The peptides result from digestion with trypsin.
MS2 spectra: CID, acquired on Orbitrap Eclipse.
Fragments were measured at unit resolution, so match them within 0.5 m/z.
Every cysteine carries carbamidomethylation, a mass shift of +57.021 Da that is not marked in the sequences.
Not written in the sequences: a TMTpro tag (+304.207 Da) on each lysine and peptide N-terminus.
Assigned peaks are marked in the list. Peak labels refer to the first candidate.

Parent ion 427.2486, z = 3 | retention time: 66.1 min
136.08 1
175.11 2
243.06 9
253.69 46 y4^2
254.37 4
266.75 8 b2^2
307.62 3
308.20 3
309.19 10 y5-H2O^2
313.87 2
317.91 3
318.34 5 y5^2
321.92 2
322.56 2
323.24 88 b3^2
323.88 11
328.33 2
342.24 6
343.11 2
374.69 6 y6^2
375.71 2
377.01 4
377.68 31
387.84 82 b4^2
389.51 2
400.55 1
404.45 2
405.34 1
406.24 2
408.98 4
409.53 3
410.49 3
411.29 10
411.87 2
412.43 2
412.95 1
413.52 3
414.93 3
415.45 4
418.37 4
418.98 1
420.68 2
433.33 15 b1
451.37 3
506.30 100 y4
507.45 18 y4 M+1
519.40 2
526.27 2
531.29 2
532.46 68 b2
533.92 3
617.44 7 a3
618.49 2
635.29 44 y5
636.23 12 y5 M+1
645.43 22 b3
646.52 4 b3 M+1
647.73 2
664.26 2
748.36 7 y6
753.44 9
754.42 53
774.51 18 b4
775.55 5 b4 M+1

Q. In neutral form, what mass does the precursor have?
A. The expression (m/z − 1.00728) × 3 evaluates to 1278.724 Da.

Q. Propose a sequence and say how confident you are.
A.
- QVLEPSFR (confidence 0.99)

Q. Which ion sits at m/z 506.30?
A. At m/z 506.30 the ion is y4, which denotes the last 4 residues (PSFR), charge 1+.